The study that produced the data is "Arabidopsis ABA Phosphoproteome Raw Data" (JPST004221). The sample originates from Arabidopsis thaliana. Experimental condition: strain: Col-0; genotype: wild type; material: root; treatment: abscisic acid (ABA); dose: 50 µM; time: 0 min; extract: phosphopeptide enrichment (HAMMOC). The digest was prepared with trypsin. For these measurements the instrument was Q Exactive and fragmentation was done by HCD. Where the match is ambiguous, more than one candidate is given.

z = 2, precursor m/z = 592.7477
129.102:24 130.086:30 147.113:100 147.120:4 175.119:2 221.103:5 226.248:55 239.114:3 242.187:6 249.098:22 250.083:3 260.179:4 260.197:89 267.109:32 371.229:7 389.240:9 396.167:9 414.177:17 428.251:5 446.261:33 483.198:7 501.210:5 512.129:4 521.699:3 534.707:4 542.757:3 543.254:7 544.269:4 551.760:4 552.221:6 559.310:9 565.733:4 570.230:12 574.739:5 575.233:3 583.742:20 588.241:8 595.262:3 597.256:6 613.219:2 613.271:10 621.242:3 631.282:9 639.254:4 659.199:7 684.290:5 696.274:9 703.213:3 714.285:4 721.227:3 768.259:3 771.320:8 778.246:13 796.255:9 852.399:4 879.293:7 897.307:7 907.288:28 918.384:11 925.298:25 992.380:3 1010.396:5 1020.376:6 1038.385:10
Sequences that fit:
- EHFSSC(triox)GEIK, probability 90%
Chemical formula: C48H73N13O20S
Precursor error: -0.6 ppm
Matched intensity: 75%
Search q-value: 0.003
Residues the ladder does not order: E1-H2
Assigned peaks: y1-H2O = 129.102, y1-NH3 = 130.086, y1 = 147.113, a2 = 239.114, y2-H2O = 242.187, b2-H2O = 249.098, y2 = 260.197, b2 = 267.109, y3-H2O = 371.229, y3 = 389.240, b3-H2O = 396.167, b3 = 414.177, y4-H2O = 428.251, y4 = 446.261, b4-H2O = 483.198, b4 = 501.210, b5-H2O = 570.230, parent-H2O^2+ = 583.742, b5 = 588.241, y5 = 597.256, y6 = 684.290, b6-H2O = 721.227, a7 = 768.259, y7 = 771.320, b7-H2O = 778.246, b7 = 796.255, a8 = 897.307, b8-H2O = 907.288, y8 = 918.384, b8 = 925.298, a9 = 1010.396, b9-H2O = 1020.376, b9 = 1038.385